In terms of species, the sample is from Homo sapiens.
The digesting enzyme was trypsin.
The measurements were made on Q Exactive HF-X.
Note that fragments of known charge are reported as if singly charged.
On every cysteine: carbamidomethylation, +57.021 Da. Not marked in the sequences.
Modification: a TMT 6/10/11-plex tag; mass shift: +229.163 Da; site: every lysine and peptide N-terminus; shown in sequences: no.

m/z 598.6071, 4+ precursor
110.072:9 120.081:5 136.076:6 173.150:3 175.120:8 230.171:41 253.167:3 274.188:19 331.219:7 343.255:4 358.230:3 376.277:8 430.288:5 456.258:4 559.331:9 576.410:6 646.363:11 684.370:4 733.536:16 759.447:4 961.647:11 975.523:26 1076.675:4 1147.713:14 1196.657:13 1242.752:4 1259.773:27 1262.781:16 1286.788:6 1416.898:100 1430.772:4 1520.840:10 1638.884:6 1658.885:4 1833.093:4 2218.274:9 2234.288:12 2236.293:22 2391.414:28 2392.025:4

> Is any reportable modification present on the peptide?
The answer is no.

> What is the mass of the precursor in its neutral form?
It comes to 2390.399 Da, via (m/z − 1.00728) × 4.

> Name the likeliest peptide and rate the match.
1) TVESITDIRADIDKK	0.99

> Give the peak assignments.
230.171,whole tag
331.219,b1
376.277,y1
430.288,b2
456.258,int(DIRA)
559.331,b3
646.363,b4
733.536,y2
759.447,b5
961.647,y4
975.523,b7
1076.675,y5
1147.713,y6
1286.788,y7-NH3
1416.898,y8
1430.772,b11
1658.885,b13
1833.093,y12
2391.414,p

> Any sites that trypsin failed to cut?
2 (after R9 and K14).

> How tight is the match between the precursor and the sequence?
Against the calculated m/z of 598.6070, the error is +0.2 ppm.

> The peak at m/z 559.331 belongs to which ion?
The peak at m/z 559.331 belongs to b3, i.e. the first 3 residues (TVE), charge 1+.

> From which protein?
Lysosome-associated membrane glycoprotein 1 (LAMP1, P11279), residues 138 to 152.